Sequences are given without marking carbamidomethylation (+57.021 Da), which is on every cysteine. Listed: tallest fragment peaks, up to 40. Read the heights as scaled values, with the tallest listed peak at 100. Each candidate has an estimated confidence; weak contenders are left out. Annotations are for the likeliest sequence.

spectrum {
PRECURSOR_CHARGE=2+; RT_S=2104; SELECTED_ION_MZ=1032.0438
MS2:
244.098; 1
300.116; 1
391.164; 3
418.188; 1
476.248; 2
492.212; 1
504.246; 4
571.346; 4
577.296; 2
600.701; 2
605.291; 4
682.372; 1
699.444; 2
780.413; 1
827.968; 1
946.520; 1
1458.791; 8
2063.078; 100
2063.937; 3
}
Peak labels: 571.346: y5, 699.444: y6 +K, 1458.791: y13, 780.413: y14 2+ +T, 391.164: b4, 504.246: b5 +I, 605.291: b6 +T, 827.968: y15-H2O 2+, 476.248: a5, 577.296: a6, 2063.078: p
Sequence: GDAFITPQTVNGYKPEVVK
Chance of being right: 0.90
Other candidates: n/a
PTMs: none
Chemical formula: C94H147N23O29
Monoisotopic mass: 2062.0735 Da
Share of listed intensity explained: 92%
Bond coverage: 5 of 18
Source protein: TonB-dependent receptor (CCNA_00338, A0A0H3C5N1)
Measured neutral mass: 2062.073 Da

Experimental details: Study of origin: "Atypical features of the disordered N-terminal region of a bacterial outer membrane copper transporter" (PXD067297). Sample: Caulobacter vibrioides NA1000. Sample details: strain: NA1000; medium: PYE. The peptides come from proteins digested with trypsin. Analysis was carried out on timsTOF Pro.